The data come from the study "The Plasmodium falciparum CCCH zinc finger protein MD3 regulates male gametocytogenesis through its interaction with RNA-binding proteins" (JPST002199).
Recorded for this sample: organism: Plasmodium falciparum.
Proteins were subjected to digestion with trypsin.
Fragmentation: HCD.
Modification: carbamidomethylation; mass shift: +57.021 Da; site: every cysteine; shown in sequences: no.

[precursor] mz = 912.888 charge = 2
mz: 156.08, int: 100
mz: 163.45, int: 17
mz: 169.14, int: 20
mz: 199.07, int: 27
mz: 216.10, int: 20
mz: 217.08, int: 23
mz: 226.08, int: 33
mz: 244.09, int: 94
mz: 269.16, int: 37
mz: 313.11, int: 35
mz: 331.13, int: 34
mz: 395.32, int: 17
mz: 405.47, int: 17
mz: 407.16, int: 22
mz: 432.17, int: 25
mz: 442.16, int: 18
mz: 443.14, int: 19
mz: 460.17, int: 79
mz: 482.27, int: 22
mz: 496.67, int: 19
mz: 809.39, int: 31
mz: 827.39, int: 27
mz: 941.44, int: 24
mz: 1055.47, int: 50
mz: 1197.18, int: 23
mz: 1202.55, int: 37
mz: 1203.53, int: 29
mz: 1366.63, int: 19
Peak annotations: y1 +H (156.08); y2 +L (269.16); y4 +NV (482.27); y7 +TDE (827.39); y8 +N (941.44); y9 +N (1055.47); y10 +F (1202.55); b2 +DT (217.08); b3 +N (331.13); b4 +E (460.17); y7-H2O (809.39); b2-H2O (199.07); b3-H2O (313.11); b4-H2O (442.16); b4-NH3 (443.14); TN internal (216.10); NE-H2O internal (226.08); NE internal (244.09); NEY internal (407.16)
Putative peptide: DTNEYFNNTDENVLH
Probability: 99%
Elemental formula: C77H109N21O31; Monoisotopic mass: 1823.7598 Da; Backbone bonds with an ion: 10 of 14; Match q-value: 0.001; Termini: one end was not made by the enzyme; Order not fixed by the main ion series: D1-T2, T9-E11, N12-V13